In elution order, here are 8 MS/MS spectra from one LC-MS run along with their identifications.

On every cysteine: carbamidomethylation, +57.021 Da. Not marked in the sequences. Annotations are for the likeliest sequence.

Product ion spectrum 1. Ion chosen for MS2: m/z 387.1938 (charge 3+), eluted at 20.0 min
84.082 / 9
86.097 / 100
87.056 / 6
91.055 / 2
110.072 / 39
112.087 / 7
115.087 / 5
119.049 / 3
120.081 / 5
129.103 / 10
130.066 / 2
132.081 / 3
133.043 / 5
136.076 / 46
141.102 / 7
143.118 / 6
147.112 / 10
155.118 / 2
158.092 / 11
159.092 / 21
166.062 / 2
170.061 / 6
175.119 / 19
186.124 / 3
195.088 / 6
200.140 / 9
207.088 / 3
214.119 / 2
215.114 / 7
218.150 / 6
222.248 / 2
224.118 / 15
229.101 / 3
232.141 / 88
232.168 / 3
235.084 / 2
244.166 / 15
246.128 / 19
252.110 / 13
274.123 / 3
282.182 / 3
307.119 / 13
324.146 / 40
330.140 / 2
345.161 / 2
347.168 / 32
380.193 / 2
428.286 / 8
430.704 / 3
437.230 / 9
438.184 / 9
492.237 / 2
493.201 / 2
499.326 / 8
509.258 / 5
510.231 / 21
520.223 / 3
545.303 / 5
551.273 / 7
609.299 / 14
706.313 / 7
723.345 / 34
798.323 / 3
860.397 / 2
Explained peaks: 175.12: y1; 232.14: y2; 347.17: y3; 510.23: y4; 609.30: y5; 723.35: y6; 860.40: y7; 430.70: y7++; 437.23: b3; 551.27: b4; 158.09: y1-NH3; 215.11: y2-NH3; 330.14: y3-NH3; 493.20: y4-NH3; 706.31: y6-NH3; 186.12: int NV-CO; 214.12: int NV; 252.11: int HN; 324.15: int WH; 86.10: L/I immonium; 87.06: N immonium; 110.07: H immonium; 112.09: R-NH3 immonium; 136.08: Y immonium; 159.09: W immonium
Best candidate: IWHNVYDGR (99%)
Calculated mass: 1158.5570 Da
From protein: Nitronate monooxygenase domain-containing protein (SMACR_06122, A0A8S8ZWE9)

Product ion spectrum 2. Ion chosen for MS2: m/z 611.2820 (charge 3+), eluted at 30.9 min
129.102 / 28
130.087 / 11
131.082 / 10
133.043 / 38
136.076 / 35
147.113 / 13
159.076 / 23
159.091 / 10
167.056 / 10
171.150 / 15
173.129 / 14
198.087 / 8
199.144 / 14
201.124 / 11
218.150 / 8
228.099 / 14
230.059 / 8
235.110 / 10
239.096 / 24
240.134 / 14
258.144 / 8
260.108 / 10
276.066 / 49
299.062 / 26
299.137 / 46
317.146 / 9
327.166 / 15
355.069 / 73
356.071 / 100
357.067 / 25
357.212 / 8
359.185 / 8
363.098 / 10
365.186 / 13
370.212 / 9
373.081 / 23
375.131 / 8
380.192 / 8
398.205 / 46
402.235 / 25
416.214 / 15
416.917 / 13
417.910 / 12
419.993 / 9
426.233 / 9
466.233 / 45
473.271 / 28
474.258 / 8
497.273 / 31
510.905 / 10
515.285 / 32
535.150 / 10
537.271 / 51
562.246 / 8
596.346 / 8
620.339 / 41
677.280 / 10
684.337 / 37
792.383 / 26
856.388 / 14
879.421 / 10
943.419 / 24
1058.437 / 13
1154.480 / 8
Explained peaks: 147.11: y1; 218.15: y2; 365.19: y3; 466.23: y4; 537.27: y5; 684.34: y6; 856.39: y8; 943.42: y9; 1058.44: y10; 159.08: b2; 317.15: b4; 416.21: b5; 515.29: b6; 129.10: y1-H2O; 130.09: y1-NH3; 201.12: y2-NH3; 402.24: y4-CH4SO; 473.27: y5-CH4SO; 620.34: y6-CH4SO; 792.38: y8-CH4SO; 879.42: y9-CH4SO; 1154.48: y11-CH4SO; 198.09: b3-H2O; 299.14: b4-H2O; 398.21: b5-H2O; 497.27: b6-H2O; 596.35: b7-H2O; 131.08: a2; 240.13: int GTV-H2O; 258.14: int GTV; 357.21: int GTVV; 363.10: int CDS; 375.13: int VCD; 133.04: C(cam) immonium
Best candidate: ASGTVVVCDSGDFATM[+15.9949]AK (99%)
Calculated mass: 1830.8128 Da
From protein: Transaldolase (SMACR_05032, A0A8S9A325)

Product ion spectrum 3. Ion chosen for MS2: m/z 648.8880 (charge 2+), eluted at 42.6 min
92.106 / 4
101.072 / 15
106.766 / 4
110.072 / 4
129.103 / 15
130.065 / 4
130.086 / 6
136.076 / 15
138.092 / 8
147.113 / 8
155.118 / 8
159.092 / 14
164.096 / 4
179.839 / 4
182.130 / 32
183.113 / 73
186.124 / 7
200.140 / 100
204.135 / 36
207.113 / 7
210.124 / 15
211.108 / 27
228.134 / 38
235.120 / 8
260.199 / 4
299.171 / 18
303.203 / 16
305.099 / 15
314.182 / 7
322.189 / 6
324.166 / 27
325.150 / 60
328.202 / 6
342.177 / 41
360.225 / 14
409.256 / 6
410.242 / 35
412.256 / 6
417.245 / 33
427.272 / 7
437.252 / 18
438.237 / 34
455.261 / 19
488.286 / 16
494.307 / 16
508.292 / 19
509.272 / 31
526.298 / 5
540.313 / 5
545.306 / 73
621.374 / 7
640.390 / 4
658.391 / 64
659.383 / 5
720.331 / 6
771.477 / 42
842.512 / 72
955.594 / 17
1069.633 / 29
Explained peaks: 147.11: y1; 204.14: y2; 303.20: y3; 360.23: y4; 417.25: y5; 488.29: y6; 545.31: y7; 658.39: y8; 771.48: y9; 842.51: y10; 955.59: y11; 1069.63: y12; 228.13: b2; 342.18: b3; 455.26: b4; 526.30: b5; 129.10: y1-H2O; 130.09: y1-NH3; 186.12: y2-H2O; 210.12: b2-H2O; 211.11: b2-NH3; 324.17: b3-H2O; 325.15: b3-NH3; 437.25: b4-H2O; 438.24: b4-NH3; 508.29: b5-H2O; 509.27: b5-NH3; 621.37: b6-H2O; 101.07: a1; 200.14: a2; 314.18: a3; 299.17: int NIA; 412.26: int NIAI
Best candidate: QVNIAIIGAGGVGK (99%)
Calculated mass: 1295.7561 Da
From protein: Homoserine dehydrogenase (SMACR_06351, A0A8S8ZYU5)

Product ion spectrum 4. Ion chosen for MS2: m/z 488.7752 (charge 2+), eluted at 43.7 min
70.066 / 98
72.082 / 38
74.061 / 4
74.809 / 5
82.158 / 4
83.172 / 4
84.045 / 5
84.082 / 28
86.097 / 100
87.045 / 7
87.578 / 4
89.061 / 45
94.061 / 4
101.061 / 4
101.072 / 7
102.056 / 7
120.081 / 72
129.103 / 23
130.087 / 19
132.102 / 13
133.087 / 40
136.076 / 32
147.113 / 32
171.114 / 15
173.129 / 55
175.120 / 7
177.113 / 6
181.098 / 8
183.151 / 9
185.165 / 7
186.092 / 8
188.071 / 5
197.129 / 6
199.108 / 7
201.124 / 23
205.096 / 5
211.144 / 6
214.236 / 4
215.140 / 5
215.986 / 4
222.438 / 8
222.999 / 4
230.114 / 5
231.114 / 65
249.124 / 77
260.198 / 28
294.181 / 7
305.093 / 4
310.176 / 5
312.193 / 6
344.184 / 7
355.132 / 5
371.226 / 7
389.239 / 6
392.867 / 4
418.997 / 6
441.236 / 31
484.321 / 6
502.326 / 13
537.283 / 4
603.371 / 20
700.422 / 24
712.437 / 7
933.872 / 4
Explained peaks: 147.11: y1; 260.20: y2; 389.24: y3; 502.33: y4; 603.37: y5; 700.42: y6; 129.10: y1-H2O; 130.09: y1-NH3; 371.23: y3-H2O; 484.32: y4-H2O; 102.06: a1; 249.12: a2; 171.11: int PT-CO; 181.10: int PT-H2O; 197.13: int TL-H2O; 199.11: int PT; 215.14: int TL; 294.18: int PTL-H2O; 312.19: int PTL; 344.18: int TLE; 441.24: int PTLE; 70.07: P immonium; 74.06: T immonium; 84.05: E-H2O immonium; 84.08: K-NH3 immonium; 86.10: L/I immonium; 120.08: F immonium
Best candidate: EFPTLEIK (99%)
Calculated mass: 975.5277 Da
From protein: Thymidylate synthase (SMACR_05698, A0A8S8ZU25)

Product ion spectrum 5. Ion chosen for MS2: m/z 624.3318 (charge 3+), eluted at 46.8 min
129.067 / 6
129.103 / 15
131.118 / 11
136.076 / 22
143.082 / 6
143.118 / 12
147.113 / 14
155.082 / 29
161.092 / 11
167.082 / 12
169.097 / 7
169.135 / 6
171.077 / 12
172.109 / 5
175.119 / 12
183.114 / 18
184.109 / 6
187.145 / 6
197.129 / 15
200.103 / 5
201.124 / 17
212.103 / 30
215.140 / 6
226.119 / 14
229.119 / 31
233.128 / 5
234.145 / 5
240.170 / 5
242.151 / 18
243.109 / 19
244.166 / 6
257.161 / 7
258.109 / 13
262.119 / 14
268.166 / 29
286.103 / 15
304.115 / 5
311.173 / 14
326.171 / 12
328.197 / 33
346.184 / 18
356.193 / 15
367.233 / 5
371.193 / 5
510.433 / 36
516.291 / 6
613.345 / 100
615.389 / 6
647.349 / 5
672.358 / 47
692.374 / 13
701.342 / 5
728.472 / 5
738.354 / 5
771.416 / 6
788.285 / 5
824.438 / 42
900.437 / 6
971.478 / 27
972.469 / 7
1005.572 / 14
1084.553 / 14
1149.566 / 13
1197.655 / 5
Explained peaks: 175.12: y1; 346.18: y4; 516.29: y6; 613.35: y7; 824.44: y9; 129.07: b2; 243.11: b4; 356.19: b5; 328.20: a5; 212.10: int GGP; 268.17: int GLP; 311.17: int VGGP; 367.23: int PGLV
Best candidate: AGGGLPGLVGGPNPNPGLGGGR (90%)
Calculated mass: 1869.9809 Da
From protein: Proteasome inhibitor PI31 subunit (SMACR_12851, A0A8S8ZTG3)

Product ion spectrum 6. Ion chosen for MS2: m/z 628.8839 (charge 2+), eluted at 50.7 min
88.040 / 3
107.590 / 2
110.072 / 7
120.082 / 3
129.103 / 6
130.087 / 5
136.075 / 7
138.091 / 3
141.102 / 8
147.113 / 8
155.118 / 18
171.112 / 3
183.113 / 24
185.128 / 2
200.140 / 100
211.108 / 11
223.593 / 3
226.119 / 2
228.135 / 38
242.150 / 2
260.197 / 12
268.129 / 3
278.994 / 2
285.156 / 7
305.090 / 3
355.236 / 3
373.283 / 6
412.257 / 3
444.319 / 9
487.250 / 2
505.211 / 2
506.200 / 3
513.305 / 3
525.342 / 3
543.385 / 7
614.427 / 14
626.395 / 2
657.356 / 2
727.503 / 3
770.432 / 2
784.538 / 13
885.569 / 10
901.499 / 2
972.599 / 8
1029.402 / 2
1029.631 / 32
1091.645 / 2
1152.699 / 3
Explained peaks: 147.11: y1; 260.20: y2; 373.28: y3; 444.32: y4; 543.39: y5; 614.43: y6; 727.50: y7; 784.54: y8; 885.57: y9; 972.60: y10; 1029.63: y11; 228.14: b2; 285.16: b3; 129.10: y1-H2O; 130.09: y1-NH3; 211.11: b2-NH3; 268.13: b3-NH3; 200.14: a2; 171.11: int LG; 185.13: int IA; 242.15: int GIA; 355.24: int IAVA
Best candidate: NLGSTGIAVAILK (99%)
Calculated mass: 1255.7500 Da
From protein: phosphoserine transaminase (SMACR_04494, A0A8S9A163)

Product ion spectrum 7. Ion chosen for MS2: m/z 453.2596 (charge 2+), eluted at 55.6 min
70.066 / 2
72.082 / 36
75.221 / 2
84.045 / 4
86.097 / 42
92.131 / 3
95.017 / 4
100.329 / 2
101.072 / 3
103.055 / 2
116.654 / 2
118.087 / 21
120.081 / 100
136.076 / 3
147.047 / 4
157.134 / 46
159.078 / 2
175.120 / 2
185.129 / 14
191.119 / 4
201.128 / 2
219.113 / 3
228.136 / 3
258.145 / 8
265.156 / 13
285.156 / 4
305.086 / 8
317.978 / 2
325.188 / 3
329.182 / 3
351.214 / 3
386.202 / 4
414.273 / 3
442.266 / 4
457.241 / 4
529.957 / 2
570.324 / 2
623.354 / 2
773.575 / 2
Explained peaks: 118.09: y1; 265.16: y2; 185.13: b2; 442.27: b5; 570.32: b6; 325.19: b4-H2O; 623.35: b7-H2O; 157.13: a2; 414.27: a5; 159.08: int TG; 191.12: int AF-CO; 219.11: int AF; 228.14: int VQ; 258.15: int TGV; 285.16: int GVQ; 386.20: int TGVQ; 72.08: V immonium; 84.05: Q-NH3 immonium; 86.10: L/I immonium; 101.07: Q immonium; 120.08: F immonium
Best candidate: AITGVQAFV (98%)
Calculated mass: 904.5018 Da
From protein: glutaryl-CoA dehydrogenase (ETF) (SMACR_08739, A0A8S9A4F0)

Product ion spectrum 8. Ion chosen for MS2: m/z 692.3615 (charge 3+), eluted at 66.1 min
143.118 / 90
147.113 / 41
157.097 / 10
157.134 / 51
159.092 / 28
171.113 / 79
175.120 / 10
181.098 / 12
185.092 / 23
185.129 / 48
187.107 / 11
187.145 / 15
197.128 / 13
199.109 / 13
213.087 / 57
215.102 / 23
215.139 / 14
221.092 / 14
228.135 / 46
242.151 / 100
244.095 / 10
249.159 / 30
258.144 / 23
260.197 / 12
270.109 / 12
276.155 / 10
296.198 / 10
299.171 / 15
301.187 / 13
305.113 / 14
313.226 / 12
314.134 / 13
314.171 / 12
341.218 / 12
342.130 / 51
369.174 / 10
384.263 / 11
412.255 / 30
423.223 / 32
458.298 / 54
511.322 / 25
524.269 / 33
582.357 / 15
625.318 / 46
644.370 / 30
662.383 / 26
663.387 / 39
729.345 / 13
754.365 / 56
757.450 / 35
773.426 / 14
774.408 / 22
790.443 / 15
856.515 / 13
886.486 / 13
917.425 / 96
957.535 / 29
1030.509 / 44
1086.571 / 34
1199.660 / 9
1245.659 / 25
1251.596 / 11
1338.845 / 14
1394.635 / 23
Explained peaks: 147.11: y1; 276.16: y2; 423.22: y3; 524.27: y4; 625.32: y5; 754.37: y6; 917.43: y7; 1030.51: y8; 1394.64: y12; 171.11: b2; 242.15: b3; 412.26: b5; 511.32: b6; 582.36: b7; 258.14: y2-H2O; 369.17: y6-NH3++; 143.12: a2; 384.26: a5; 157.10: int GV; 157.13: int AL-CO; 185.13: int AL; 221.09: int GY; 228.14: int GVA; 341.22: int VALG
Best candidate: AVALGVAVGSGYLYETTFEK (99%)
Calculated mass: 2074.0623 Da
From protein: Ketol-acid reductoisomerase, mitochondrial (SMACR_03111, A0A8S8ZUD5)

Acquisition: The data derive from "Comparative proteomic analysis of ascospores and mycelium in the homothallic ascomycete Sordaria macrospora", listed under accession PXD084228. Sample organism: Sordaria macrospora. The sample: genotype: wild type; medium: SWG medium. Enzyme: trypsin. Instrument: Q Exactive HF, HCD.